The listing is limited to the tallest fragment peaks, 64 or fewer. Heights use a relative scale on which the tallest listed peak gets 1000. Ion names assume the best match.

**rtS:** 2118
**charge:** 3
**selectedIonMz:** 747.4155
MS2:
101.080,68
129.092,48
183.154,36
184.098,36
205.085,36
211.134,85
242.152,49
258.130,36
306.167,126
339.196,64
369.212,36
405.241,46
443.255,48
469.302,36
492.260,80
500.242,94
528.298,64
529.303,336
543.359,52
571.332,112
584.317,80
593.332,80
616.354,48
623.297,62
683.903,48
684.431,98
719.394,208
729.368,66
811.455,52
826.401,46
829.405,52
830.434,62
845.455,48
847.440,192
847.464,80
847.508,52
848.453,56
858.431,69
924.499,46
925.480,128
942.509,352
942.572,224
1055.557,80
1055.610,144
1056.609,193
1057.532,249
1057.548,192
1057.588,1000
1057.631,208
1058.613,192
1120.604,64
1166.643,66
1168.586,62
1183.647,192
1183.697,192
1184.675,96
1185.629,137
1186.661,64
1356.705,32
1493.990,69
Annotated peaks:
y4	492.260
y6	719.394
y7	847.440
y9	1057.588
y9^2	529.303
y10	1185.629
y10^2	593.332
b6	684.431
b8^2	443.255
b9	942.509
b10	1055.610
b10^2	528.298
b11	1183.647
y7-17	830.434
y10-18^2	584.317
b9-18	924.499
b11-17	1166.643
int(IQ)	242.152
Rank 1: KLSEIINSGIQPLQNLSVMR (good)
Molecular formula: C97H170N28O30S | Calculated mass: 2239.2358 Da | Mass error: -5.0 ppm | Share of listed intensity explained: 47% | Observed mass: 2239.225 Da | Stretches of unproven order: K1-I6, N7-S8, P12-L13, N15-L16, S17-R20

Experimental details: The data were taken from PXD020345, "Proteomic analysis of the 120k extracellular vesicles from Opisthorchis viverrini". The origin of the sample is Opisthorchis viverrini. Experimental condition: material: 120k extracellular vesicles from adult worm excretory/secretory products; medium: RPMI 1640 with 1% glucose; extract: surface peptides (trypsin shaving). Peptides were generated by digestion with trypsin. Instrument: TripleTOF 6600.